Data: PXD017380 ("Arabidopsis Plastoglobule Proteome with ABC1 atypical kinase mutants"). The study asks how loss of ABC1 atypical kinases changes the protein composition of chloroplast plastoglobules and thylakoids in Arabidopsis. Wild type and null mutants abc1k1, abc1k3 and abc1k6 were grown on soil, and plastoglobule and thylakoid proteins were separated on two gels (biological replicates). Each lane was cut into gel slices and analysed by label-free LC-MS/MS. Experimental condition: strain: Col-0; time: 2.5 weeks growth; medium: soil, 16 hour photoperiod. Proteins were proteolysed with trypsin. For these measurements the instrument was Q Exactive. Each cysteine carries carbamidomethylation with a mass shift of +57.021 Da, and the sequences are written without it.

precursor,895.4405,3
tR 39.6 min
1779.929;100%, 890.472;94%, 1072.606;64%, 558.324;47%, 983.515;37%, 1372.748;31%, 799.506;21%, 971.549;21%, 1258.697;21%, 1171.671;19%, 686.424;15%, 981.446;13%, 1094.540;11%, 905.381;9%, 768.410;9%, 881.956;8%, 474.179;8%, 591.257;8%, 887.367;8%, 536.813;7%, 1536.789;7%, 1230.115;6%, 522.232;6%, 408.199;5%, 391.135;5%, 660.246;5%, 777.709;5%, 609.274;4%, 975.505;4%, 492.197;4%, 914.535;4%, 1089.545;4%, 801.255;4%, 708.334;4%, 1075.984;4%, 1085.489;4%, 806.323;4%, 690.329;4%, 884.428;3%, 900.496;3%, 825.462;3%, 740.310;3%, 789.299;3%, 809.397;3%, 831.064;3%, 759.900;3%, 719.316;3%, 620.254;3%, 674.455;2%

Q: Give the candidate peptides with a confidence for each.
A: VQNM[Oxidation]ETWPFYNSVTGDIKPLNSK (very strong)

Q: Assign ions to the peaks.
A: y5 at 558.324, y6 at 686.424, y7 at 799.506, y8 at 914.535, y9 at 971.549, y10 at 1072.606, y10(2+) at 536.813, y11 at 1171.671, y12 at 1258.697, y13 at 1372.748, y14(2+) at 768.410, y16 at 1779.929, y16(2+) at 890.472, y17(2+) at 983.515, b6 at 719.316, b7 at 905.381, y14-17(2+) at 759.900, y16-17(2+) at 881.956, y19-18(2+) at 1089.545, b7-18 at 887.367, internal PFYNSV at 708.334

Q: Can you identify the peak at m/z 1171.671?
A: The identity of the m/z 1171.671 peak is y11: the last 11 residues (VTGDIKPLNSK), charge 1+.